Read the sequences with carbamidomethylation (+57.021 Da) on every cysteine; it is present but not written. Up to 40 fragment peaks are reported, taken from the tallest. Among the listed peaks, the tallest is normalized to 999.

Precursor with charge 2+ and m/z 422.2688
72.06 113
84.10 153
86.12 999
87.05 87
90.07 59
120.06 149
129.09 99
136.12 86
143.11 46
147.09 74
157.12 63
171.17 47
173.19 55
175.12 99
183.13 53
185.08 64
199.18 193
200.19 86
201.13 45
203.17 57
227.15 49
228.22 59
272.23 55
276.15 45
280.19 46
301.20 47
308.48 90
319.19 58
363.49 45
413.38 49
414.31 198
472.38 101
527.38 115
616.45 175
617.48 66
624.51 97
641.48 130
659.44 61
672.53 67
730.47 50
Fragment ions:
immonium L/I	86.12
b4	414.31
b6	641.48
b5	527.38
y1-18	72.06
b2	200.19
y2-18	185.08
y1	90.07
y2	203.17
b2-17	183.13
b3	301.20
Leading candidate: KATLINLA (0.99)
Monoisotopic mass: 842.5226 Da; Precursor mass error: +0.6 ppm; Cleavages seen: 6 of 7; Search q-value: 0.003; Order taken from the database: K1-A2

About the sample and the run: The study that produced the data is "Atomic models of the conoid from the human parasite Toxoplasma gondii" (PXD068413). Taxonomy: Toxoplasma gondii. Proteolysis was carried out with trypsin. Acquisition was done on Orbitrap Eclipse. Low-resolution MS/MS; allow 0.5 m/z on fragment masses.